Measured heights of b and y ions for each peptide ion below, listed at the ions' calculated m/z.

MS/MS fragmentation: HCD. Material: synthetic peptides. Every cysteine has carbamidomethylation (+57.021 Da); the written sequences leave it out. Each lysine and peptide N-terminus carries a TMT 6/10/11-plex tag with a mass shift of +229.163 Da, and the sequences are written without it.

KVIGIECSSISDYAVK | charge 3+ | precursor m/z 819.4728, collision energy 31
294.218,3.0 b1²⁺
343.752,5.0 b2²⁺
376.276,50.0 y1
400.294,13.0 b3²⁺
428.805,8.0 b4²⁺
475.344,40.0 y2
485.347,20.0 b5²⁺
546.381,38.0 y3
549.868,40.0 b6²⁺
587.428,4.0 b1
629.883,39.0 b7²⁺
673.399,42.0 b8²⁺
686.497,4.0 b2
709.445,45.0 y4
716.915,100.0 b9²⁺
773.457,56.0 b10²⁺
799.581,5.0 b3
816.973,35.0 b11²⁺
824.472,34.0 y5
856.602,3.0 b4
874.487,83.0 b12²⁺
911.504,92.0 y6
956.018,24.0 b13²⁺
969.686,6.0 b5
991.537,29.0 b14²⁺
1024.588,15.0 y7
1041.071,11.0 b15²⁺
1098.729,9.0 b6
1111.620,10.0 y8
1198.652,8.0 y9
1258.759,3.0 b7
1358.682,6.0 y10
1432.823,4.0 b9
1487.725,5.0 y11
1657.830,2.0 y13

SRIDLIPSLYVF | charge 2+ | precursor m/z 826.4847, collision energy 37
166.086,8.0 y1
265.155,11.0 y2
464.295,28.0 b6²⁺
473.303,2.0 b2
512.821,19.0 b7²⁺
556.337,91.0 b8²⁺
586.387,1.0 b3
612.879,100.0 b9²⁺
694.411,58.0 b10²⁺
701.414,36.0 b4
725.387,3.0 y6
743.945,7.0 b11²⁺
814.498,31.0 b5
927.582,52.0 b6
1111.667,36.0 b8
1224.751,39.0 b9
1387.815,22.0 b10

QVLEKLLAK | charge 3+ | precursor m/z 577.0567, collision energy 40
358.229,100.0 b1
376.276,58.0 y1
447.313,71.0 y2
457.297,55.0 b2
515.873,36.0 y5²⁺
528.845,47.0 b5²⁺
560.397,60.0 y3
570.381,33.0 b3
580.394,21.0 y6²⁺
585.387,48.0 b6²⁺
636.936,43.0 y7²⁺
641.929,39.0 b7²⁺
673.481,42.0 y4
677.447,22.0 b8²⁺
686.471,65.0 y8²⁺
699.424,40.0 b4
1030.739,6.0 y5
1056.682,4.0 b5
1159.781,5.0 y6
1169.766,5.0 b6
1272.865,4.0 y7
1282.850,2.0 b7
1353.887,1.0 b8
1371.934,3.0 y8

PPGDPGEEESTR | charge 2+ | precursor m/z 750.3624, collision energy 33
175.119,6.0 y1
276.167,1.0 y2
327.223,1.0 b1
363.199,7.0 y3
481.297,1.0 b3
492.241,6.0 y4
596.324,100.0 b4
621.284,6.0 y5
879.441,5.0 b7
904.401,87.0 y8
1008.484,3.0 b8
1076.449,1.0 y10
1137.526,3.0 b9
1173.502,6.0 y11
1325.606,1.0 b11

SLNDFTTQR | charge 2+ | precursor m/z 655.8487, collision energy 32
175.119,47.0 y1
303.178,6.0 y2
317.202,22.0 b1
404.225,5.0 y3
430.286,12.0 b2
505.273,5.0 y4
544.329,12.0 b3
652.341,82.0 y5
659.356,100.0 b4
767.368,5.0 y6
806.425,21.0 b5
881.411,9.0 y7
907.472,17.0 b6
994.495,9.0 y8
1008.520,8.0 b7
1136.578,10.0 b8